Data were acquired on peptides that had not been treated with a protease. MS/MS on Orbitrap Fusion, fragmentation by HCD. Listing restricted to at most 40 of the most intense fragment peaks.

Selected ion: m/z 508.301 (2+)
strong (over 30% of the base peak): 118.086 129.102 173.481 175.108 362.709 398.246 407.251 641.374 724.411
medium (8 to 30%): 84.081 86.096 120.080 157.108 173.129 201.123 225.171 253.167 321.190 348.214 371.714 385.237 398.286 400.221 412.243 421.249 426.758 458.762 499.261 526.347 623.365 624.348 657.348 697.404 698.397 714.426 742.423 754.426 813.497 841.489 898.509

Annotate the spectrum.
y1: 118.09
y2: 175.11
b3: 398.29
b5: 526.35
b6: 641.37
b6++: 321.19
b7: 742.42
b7++: 371.71
b8: 841.49
b8++: 421.25
b9: 898.51
b2-NH3: 253.17
b6-H2O: 623.37
b6-NH3: 624.35
b7-H2O: 724.41
b7-H2O++: 362.71
b8-H2O++: 412.24
a7: 714.43
a8: 813.50
int(TV-CO): 173.13
int(TV): 201.12
K-NH3 immonium: 84.08
L/I immonium: 86.10

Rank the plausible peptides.
RLKAGDTVGV
Estimated confidence: very strong
Lower-ranked matches: none

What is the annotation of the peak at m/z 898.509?
What appears at m/z 898.509 is b9, namely the first 9 residues (RLKAGDTVG), charge 1+.

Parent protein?
Neuralized-like protein 4 (NEURL4, Q96JN8), residues 631 to 640.